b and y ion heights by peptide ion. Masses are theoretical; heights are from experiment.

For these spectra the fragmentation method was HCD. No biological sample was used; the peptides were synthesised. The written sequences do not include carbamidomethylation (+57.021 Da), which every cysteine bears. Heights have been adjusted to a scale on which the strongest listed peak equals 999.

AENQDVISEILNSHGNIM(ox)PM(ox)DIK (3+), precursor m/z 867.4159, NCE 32
147.113 310 y1
201.087 909 b2
260.197 839 y2
315.130 430 b3
375.224 150 y3
443.188 160 b4
558.215 340 b5
594.281 100 y10 2+
619.312 999 y5
637.797 60 y11 2+
657.284 170 b6
694.818 190 y12 2+
751.361 260 y13 2+
766.347 210 y6
807.903 80 y14 2+
872.424 90 y15 2+
879.431 60 y7
915.940 490 y16 2+
917.950 100 b17 2+
972.482 460 y17 2+
993.474 90 y8
1022.016 150 y18 2+
1039.994 60 b19 2+
1050.496 310 y9
1079.530 260 y19 2+
1187.555 140 y10
1274.587 150 y11
1326.654 200 b12
1388.630 130 y12
1501.714 80 y13

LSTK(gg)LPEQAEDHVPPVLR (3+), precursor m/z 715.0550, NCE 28
175.119 30 y1
201.123 40 b2
288.203 10 y2
291.192 20 y5 2+
409.256 20 y7 2+
484.324 20 y4
544.309 100 b4
566.809 20 y10 2+
581.377 549 y5
630.838 40 y11 2+
657.393 120 b5
680.445 60 y6
695.360 30 y12 2+
732.360 30 b12 2+
743.886 999 y13 2+
781.894 40 b13 2+
800.428 380 y14 2+
817.504 40 y7
921.497 90 y15 2+
932.531 30 y8
972.021 70 y16 2+
1015.537 40 y17 2+
1061.574 30 y9
1132.611 30 y10
1260.670 10 y11
1486.765 30 y13

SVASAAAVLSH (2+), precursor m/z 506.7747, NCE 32
156.077 410 y1
187.108 999 b2
243.109 529 y2
258.145 220 b3
299.171 20 y6 2+
334.690 10 y7 2+
345.177 50 b4
356.193 450 y3
416.214 20 b5
455.261 200 y4
487.251 20 b6
526.298 230 y5
558.288 20 b7
597.336 260 y6
668.373 160 y7
755.405 200 y8
826.442 400 y9

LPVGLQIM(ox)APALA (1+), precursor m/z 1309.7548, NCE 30
203.139 20 y2
211.144 50 b2
310.213 70 b3
367.234 360 b4
371.229 280 y4
442.266 110 y5
480.318 220 b5
589.301 40 y6
608.377 999 b6
702.385 40 y7
721.461 410 b7
868.496 360 b8
939.533 549 b9
1107.623 150 b11
1196.671 30 y12
1220.707 100 b12

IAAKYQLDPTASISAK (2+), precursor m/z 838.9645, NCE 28
147.113 90 y1
185.128 200 b2
218.150 90 y2
256.166 140 b3
305.182 300 y3
384.261 240 b4
418.266 80 y4
452.250 20 b8 2+
505.298 140 y5
547.324 360 b5
551.301 20 b10 2+
576.335 70 y6
586.819 20 b11 2+
630.335 40 b12 2+
675.382 220 b6
677.383 30 y7
711.385 420 y13 2+
730.393 30 b14 2+
746.904 450 y14 2+
774.436 999 y8
782.422 140 y15 2+
788.466 200 b7
889.463 470 y9
903.493 390 b8
1002.547 410 y10
1101.594 20 b10
1130.605 390 y11
1172.631 40 b11
1259.663 60 b12
1293.668 649 y12
1372.747 40 b13
1421.763 40 y13
1459.779 10 b14
1492.801 20 y14
1530.816 20 b15